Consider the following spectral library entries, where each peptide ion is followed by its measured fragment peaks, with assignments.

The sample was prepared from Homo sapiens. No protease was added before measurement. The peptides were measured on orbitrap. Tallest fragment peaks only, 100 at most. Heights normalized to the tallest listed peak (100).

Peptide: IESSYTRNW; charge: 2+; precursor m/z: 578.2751
913.416/100 (y7),
215.139/44 (a2),
1042.458/43 (y8),
136.076/32 (immonium Y),
129.102/32,
243.134/22 (b2),
120.081/19,
826.384/19 (y6),
727.336/17,
133.086/17,
739.351/17 (y5),
110.071/15,
1024.443/15 (y8-H2O),
576.287/15 (y4),
680.335/12,
385.219/11,
767.369/11,
175.119/10,
596.316/9,
694.381/9,
517.273/9,
557.319/8,
317.176/8,
795.447/7,
143.118/7,
667.389/7,
986.485/7,
418.205/7,
915.420/6,
823.433/6,
810.383/6,
227.028/6,
289.163/6,
147.113/6,
173.092/5,
184.073/5,
188.070/5,
856.379/5,
1179.641/5,
129.055/5,
112.087/5 (immonium R-NH3),
247.108/5 (YT-H2O internal),
265.119/5 (YT internal),
130.086/5,
709.326/4,
270.145/4,
671.347/4,
159.113/4,
203.081/4,
595.285/4,
223.108/4,
320.124/4,
437.218/4,
895.406/4 (y7-H2O),
658.838/4,
710.361/4,
589.303/4,
479.261/4,
261.133/4,
475.241/4 (y3),
197.129/3,
213.087/3,
319.140/3 (y2),
249.124/3,
903.447/3,
844.915/3,
272.172/3,
1042.545/3,
272.136/3,
347.692/3,
312.155/3 (b3-H2O),
355.070/3,
175.097/3,
722.852/3,
453.229/3,
241.130/3,
229.118/3,
231.098/3,
185.092/3,
401.177/3,
710.316/3,
640.306/3,
445.235/3,
969.553/2,
259.093/2,
701.842/2,
285.010/2,
239.150/2,
576.249/2,
404.194/2,
285.087/2,
457.207/2 (y7 2+),
560.254/2,
371.241/2,
401.197/2,
838.372/2,
302.113/2 (y2-NH3),
451.229/2,
498.764/2,
839.364/2
Assignment confidence: very strong, 99%

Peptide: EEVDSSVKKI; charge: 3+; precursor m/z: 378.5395
776.450/100 (y7),
84.045/77 (immonium E-H2O),
86.097/60 (immonium L/I),
130.751/42,
661.423/35 (y6),
195.077/25,
129.103/24,
213.088/21,
260.197/20 (y2),
83.681/16,
130.762/16,
130.738/16,
83.687/15,
241.081/12 (b2-H2O),
438.263/11 (y8 2+),
183.113/11,
388.293/10 (y3),
132.102/10 (y1),
102.056/9 (a1),
167.082/9,
187.108/9 (SV internal),
215.103/8 (VD internal),
592.857/7,
487.362/7 (y4),
83.675/7,
390.214/7,
257.197/6 (KK internal),
523.025/6,
208.810/6,
287.701/6 (y5 2+),
389.232/5,
601.481/5,
274.506/5,
546.781/5,
381.721/5,
93.158/4,
171.259/4,
99.802/4,
83.668/4,
187.719/4,
164.386/4,
141.780/4,
97.912/4,
92.480/4,
986.553/3 (y9-H2O),
85.126/3,
105.162/3,
84.081/3 (immonium K-NH3),
105.061/3,
574.392/3 (y5),
136.076/3,
663.367/3,
175.072/3 (SS internal),
758.443/2 (y7-H2O),
244.213/2,
645.357/2,
762.437/2,
219.136/2,
201.124/2,
129.066/1,
548.340/1,
159.113/1 (SV-CO internal),
231.098/1 (a2),
88.040/1 (immonium D),
147.113/1,
294.145/1,
130.050/1,
284.172/1,
169.097/1 (SV-H2O internal),
228.172/1 (VK internal)
Assignment confidence: very strong, 99%

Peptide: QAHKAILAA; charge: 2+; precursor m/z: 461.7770
604.358/100,
519.266/79 (b5-NH3),
161.092/78 (y2),
675.397/60,
110.071/59 (immonium H),
358.732/59,
587.332/49,
359.029/48,
632.349/43 (b6-NH3),
129.102/42,
316.188/40 (b6-H2O 2+),
136.076/37,
185.128/36,
674.410/36,
302.190/35,
157.133/34,
359.221/33,
337.162/33 (b3),
649.377/31 (b6),
923.394/30,
380.668/28,
344.937/26,
320.135/26 (b3-NH3),
631.366/24 (b6-H2O),
258.650/24,
200.103/23 (b2),
448.230/23 (b4-NH3),
343.207/20,
500.272/20,
155.081/20,
120.081/20,
658.367/19,
319.152/18 (b3-H2O),
336.713/17,
266.161/17,
702.403/16,
450.283/16 (HKAI internal),
590.307/16,
501.257/16,
250.950/16,
315.690/16,
133.086/16,
182.093/15 (b2-H2O),
362.947/15,
536.293/15 (b5),
203.081/13,
518.284/13 (b5-H2O),
250.641/13,
201.087/12,
663.275/12,
362.160/12,
394.249/12,
607.331/11,
292.140/11,
268.190/11,
303.708/11,
582.335/11,
307.187/10,
311.196/10,
589.321/10,
521.319/10,
409.638/10,
175.119/10,
563.366/10,
424.643/10,
227.032/10,
365.145/10,
171.113/10,
295.164/10,
332.143/10,
350.710/9,
145.086/9,
319.187/9,
404.709/9,
147.113/9,
280.171/9,
606.302/9,
209.104/8,
129.066/8,
372.155/8,
372.730/8 (b7-H2O 2+),
453.687/8,
155.093/8,
224.127/8 (b4-H2O 2+),
112.087/8,
143.118/8,
454.302/7,
199.181/7,
268.961/7,
551.355/7,
426.307/7 (KAIL internal),
723.451/7 (y7),
417.133/7,
692.422/7,
201.124/6,
223.180/6,
720.417/6,
689.610/6,
703.393/6,
422.288/6
Assignment confidence: very strong, 99%

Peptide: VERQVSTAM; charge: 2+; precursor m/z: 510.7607
150.059/100 (y1),
72.082/38 (immonium V),
221.096/38 (y2),
800.423/37 (b7),
871.467/37 (b8),
843.466/35 (a8),
782.414/31 (b7-H2O),
612.349/28 (b5),
104.053/27 (immonium M),
493.049/24,
83.678/23,
133.032/22,
130.750/22,
772.428/21 (a7),
699.378/21 (b6),
764.406/20,
584.352/19 (a5),
756.403/16,
492.211/16,
213.124/14,
173.093/13 (TA internal),
292.680/13,
681.365/13 (b6-H2O),
242.114/12,
513.278/12 (b4),
74.061/12 (immonium T),
201.124/12 (a2),
130.761/11,
86.097/11,
130.736/10,
203.103/10,
577.275/7,
827.449/7,
683.349/6,
231.098/6,
385.221/6 (b3),
522.999/6,
671.383/6 (a6),
582.303/5,
145.098/5 (TA-CO internal),
792.399/5 (y7),
101.072/5 (immonium Q),
136.076/5,
443.013/5,
175.090/5,
461.023/5,
129.103/5,
171.077/5,
404.230/5,
110.072/5,
153.066/5,
229.119/5 (b2),
252.110/4,
966.338/4,
346.124/4,
462.249/4,
105.171/4,
84.082/4,
84.045/3 (immonium E-H2O),
102.056/3 (immonium E),
167.082/3,
456.733/3,
120.081/3,
182.082/3,
114.161/3,
223.043/3,
212.273/2,
157.098/2,
95.635/2,
76.307/2,
108.170/2,
119.290/2,
90.987/2
Assignment confidence: very strong, 99%